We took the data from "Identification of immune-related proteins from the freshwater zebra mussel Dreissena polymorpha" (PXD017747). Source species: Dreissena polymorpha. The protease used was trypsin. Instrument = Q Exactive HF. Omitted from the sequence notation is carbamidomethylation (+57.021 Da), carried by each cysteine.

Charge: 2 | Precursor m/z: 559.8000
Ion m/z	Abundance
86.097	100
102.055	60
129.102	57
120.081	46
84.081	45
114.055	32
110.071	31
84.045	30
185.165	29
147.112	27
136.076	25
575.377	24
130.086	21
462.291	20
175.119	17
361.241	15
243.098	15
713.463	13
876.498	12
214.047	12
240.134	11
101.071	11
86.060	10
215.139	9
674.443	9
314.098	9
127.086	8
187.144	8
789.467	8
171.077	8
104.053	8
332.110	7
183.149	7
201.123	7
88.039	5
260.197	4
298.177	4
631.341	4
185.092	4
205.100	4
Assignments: 147.112 y1 +K; 260.197 y2 +L; 361.241 y3 +T; 462.291 y4 +T; 575.377 y5 +L; 674.443 y6 +V; 789.467 y7 +D; 876.498 y8 +S; 114.055 b1 +(+42.01)-A; 243.098 b2 +E; 129.102 y1-H2O; 130.086 y1-NH3; 86.060 a1; 314.098 internal ESD-H2O; 332.110 internal ESD; 84.045 imm. E-H2O; 84.081 imm. K-NH3; 86.097 imm. L/I; 88.039 imm. D; 102.055 imm. E
Top hit: (+42.01)-AESDVLTTLK (0.99)
Mass error: -1.1 ppm; Matched intensity: 66%; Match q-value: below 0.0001; Protein: Rab18 (DPMN_086260, A0A9D3YDT4); Location: 2-11; Organism: Dreissena polymorpha